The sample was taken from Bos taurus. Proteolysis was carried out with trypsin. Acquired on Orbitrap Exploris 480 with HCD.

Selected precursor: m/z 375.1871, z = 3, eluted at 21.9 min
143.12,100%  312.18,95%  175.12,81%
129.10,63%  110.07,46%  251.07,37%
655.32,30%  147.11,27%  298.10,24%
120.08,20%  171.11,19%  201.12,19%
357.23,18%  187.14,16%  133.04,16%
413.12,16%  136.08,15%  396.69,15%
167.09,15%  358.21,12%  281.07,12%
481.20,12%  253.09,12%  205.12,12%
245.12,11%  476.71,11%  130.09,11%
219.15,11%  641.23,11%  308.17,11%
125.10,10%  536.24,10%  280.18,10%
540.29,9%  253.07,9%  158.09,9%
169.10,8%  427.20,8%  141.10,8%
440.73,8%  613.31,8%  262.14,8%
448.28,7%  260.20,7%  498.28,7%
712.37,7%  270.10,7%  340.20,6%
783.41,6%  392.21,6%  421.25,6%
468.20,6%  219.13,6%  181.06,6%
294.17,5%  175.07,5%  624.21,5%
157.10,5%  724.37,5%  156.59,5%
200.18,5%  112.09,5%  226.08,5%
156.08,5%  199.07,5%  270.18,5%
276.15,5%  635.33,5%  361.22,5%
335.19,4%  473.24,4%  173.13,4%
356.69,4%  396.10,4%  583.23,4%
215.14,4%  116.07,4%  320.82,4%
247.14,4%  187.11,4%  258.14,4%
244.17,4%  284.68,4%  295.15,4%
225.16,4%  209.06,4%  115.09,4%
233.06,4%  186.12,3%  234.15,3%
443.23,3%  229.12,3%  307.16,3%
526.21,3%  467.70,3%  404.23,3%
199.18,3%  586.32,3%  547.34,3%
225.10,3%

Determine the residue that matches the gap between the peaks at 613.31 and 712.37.
Difference 99.06, in line with valine (V) (residue mass 99.07).

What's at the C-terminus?
Arginine [R].

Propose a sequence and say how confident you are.
ENPAVDHSVR
Certainty: near certain
Could also be: none in contention

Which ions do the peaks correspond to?
ion	m/z
immonium H	110.07
immonium R-NH3	112.09
y1-NH3+	158.09
y1+	175.12
b2-H2O+	226.08
y5++	307.16
y6++	356.69
y3+	361.22
y7++	392.21
y8++	440.73
y4+	498.28
y5+	613.31
y6+	712.37
y7+	783.41

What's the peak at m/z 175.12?
The peak at m/z 175.12 is assigned to y1+, which represents the last residue (R), charge 1+.

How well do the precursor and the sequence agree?
That is an error of -2.1 ppm, since the calculated m/z is 375.1879.